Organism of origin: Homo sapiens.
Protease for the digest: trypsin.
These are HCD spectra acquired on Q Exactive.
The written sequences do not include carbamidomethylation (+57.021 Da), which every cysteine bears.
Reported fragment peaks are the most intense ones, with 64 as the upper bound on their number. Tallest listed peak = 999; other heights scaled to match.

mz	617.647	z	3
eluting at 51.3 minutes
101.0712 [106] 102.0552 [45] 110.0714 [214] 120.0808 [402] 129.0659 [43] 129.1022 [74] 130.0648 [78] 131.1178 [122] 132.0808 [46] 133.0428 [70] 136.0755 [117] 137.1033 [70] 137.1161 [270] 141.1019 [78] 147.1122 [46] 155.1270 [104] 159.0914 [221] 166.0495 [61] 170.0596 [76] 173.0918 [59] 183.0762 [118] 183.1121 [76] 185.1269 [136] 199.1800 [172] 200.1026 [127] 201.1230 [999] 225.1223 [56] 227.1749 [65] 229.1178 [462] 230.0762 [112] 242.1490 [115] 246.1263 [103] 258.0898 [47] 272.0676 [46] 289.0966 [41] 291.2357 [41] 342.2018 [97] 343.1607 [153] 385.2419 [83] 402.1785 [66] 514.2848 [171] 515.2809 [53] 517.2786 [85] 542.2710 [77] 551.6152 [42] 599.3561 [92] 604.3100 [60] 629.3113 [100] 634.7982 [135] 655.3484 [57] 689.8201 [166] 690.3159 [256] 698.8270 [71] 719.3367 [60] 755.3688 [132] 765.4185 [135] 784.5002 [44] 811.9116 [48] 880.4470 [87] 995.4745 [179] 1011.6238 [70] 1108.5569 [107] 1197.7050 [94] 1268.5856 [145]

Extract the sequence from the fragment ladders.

The precursor appears at m/z 617.647 with charge 3+; its neutral mass is 1849.919 Da.

y series (read from the C-terminus; start 19.018, water plus a proton):
y1 185.1269: +166.1091 = R(+10.01)
y3 385.2419: +200.1150 = a mass that would fit L/I + S, or T + V
y4 514.2848: +129.0429 = E
y5 629.3113: +115.0265 = D
y6 765.4185: +136.1072 = K(+8.01)
y7 880.4470: +115.0285 = D
y8 995.4745: +115.0275 = D
y9 1108.5569: +113.0824 = L/I
y10 1268.5856: +160.0287 = C(+57.02)
From the last y ion up to MH+: 582.34 = a stretch of undetermined residues

Stepping through the b ions from the N-terminus, beginning from a proton (1.007):
b2 229.1178: +228.1105 = a mass that would fit D + L/I, or E + V, or M + P
b3 342.2018: +113.0840 = L/I

From b 342.2018, y 1268.5856 and the neutral mass: 241.15 = a mass that would fit L/I + Q

These steps get as far as <228.1105>L<241.15>CLDDK(+8.01)DE<200.1150>R(+10.01), leaving the gaps open. L = Leu or Ile.

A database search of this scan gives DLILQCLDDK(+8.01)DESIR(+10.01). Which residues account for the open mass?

The gap of 228.1105 is DL, calculated 228.111.
The gap of 241.15 is LQ, calculated 241.143.
The gap of 200.1150 is SI, calculated 200.116.
Its calculated mass is 1849.921 Da, and the precursor gives 1849.919.

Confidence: very strong
Fragment annotation:
101.0712,imm. Q
102.0552,imm. E
133.0428,imm. C(cam)
185.1269,y1
199.1800,int LI-CO
201.1230,a2
227.1749,int LI
229.1178,b2
242.1490,int LQ
289.0966,int QC
342.2018,b3
385.2419,y3
402.1785,int LQC
514.2848,y4
629.3113,y5
634.7982,y10(2+)
689.8201,y11-H2O(2+)
690.3159,y11-NH3(2+)
698.8270,y11(2+)
755.3688,y12(2+)
765.4185,y6
811.9116,y13(2+)
880.4470,y7
995.4745,y8
1108.5569,y9
1268.5856,y10